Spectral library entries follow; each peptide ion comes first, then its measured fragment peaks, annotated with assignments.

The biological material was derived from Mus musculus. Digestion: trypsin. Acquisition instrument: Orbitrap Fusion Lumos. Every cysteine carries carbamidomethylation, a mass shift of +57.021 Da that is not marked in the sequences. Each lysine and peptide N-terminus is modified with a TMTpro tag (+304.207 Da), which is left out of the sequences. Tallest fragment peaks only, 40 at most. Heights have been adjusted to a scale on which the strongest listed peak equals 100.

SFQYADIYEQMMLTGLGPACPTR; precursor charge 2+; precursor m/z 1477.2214
104.509, 15 / 139.960, 14 / 169.331, 13 / 175.120, 33 y1 / 177.447, 13 / 192.288, 12 / 206.619, 13 / 223.214, 13 /
230.172, 45 / 249.705, 13 / 305.217, 30 tag ion / 329.131, 17 internal PAC / 356.197, 16 y3-NH3 / 373.220, 24 y3 / 392.248, 89 b1 / 511.319, 29 a2 /
518.012, 16 / 533.260, 18 y4 / 539.321, 51 b2 / 639.384, 25 a3 / 640.402, 13 / 667.374, 67 b3 / 701.341, 24 y6 / 741.344, 26 y7-NH3 /
742.326, 22 / 758.369, 39 y7 / 802.447, 36 a4 / 803.465, 17 / 830.440, 53 b4 / 871.450, 17 y8 / 901.467, 16 b5 / 928.472, 39 y9 /
1016.506, 100 b6 / 1029.526, 39 y10 / 1129.573, 17 b7 / 1142.624, 19 / 1143.591, 22 / 1273.650, 24 y12 / 1532.752, 25 y14 / 1825.907, 16
Confidence: confident

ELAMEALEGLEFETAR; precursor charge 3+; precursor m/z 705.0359
102.056, 35 Imm-E / 104.053, 26 Imm-M / 110.072, 15 / 110.940, 8 / 120.081, 23 Imm-F / 158.093, 9 y1-NH3 / 175.120, 15 y1 / 192.186, 6 /
201.088, 8 internal EA / 204.691, 7 / 243.134, 9 internal LE / 261.092, 15 internal ME / 347.204, 15 y3 / 375.218, 9 / 387.560, 6 / 434.260, 17 b1 /
439.736, 11 / 476.250, 11 y4 / 509.609, 8 / 547.341, 25 b2 / 618.382, 100 b3 / 623.318, 24 y5 / 749.420, 62 b4 / 752.365, 19 y6 /
878.465, 47 b5 / 922.462, 37 y8 / 949.499, 45 b6 / 1051.510, 24 y9
Confidence: confident

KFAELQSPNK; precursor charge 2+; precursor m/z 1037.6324
100.034, 14 / 140.605, 13 / 169.865, 14 / 230.172, 58 / 305.217, 25 tag ion / 388.294, 18 / 451.323, 30 y1 / 662.420, 100 y3 /
737.520, 44 b1 / 749.454, 45 y4 / 877.516, 25 y5 / 884.592, 33 b2 / 955.614, 21 b3 / 997.541, 18 / 1084.669, 62 b4 / 1197.752, 22 b5 /
1265.625, 15 / 1325.811, 29 b6 / 1412.833, 17 b7 / 1919.152, 21 / 1969.147, 16
Confidence: confident

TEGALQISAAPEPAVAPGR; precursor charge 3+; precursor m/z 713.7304
101.071, 16 Imm-Q / 110.072, 8 / 141.103, 5 internal AP-CO / 169.098, 6 internal AP / 175.120, 14 y1 / 199.110, 10 internal PE-CO / 227.105, 10 internal PE / 230.170, 12 /
242.152, 9 internal LQ / 268.167, 7 internal PAV / 296.671, 4 / 305.217, 6 tag ion / 311.172, 5 / 312.169, 12 y3-NH3 / 323.226, 6 / 329.195, 14 y3 /
332.188, 7 / 334.200, 7 y7++ / 339.204, 5 internal PAVA / 388.731, 10 / 400.232, 12 y4 / 406.264, 4 b1 / 451.321, 6 / 499.303, 6 y5 /
535.308, 6 b2 / 592.330, 24 b3 / 635.372, 11 a4 / 662.365, 5 / 663.366, 100 b4 / 667.392, 46 y7 / 776.452, 46 b5 / 793.481, 5 /
876.514, 4 a6 / 893.489, 53 y9 / 904.513, 31 b6 / 964.529, 10 y10 / 1035.573, 7 y11 / 1036.557, 5 / 1122.604, 9 y12 / 1235.688, 4 y13
Confidence: confident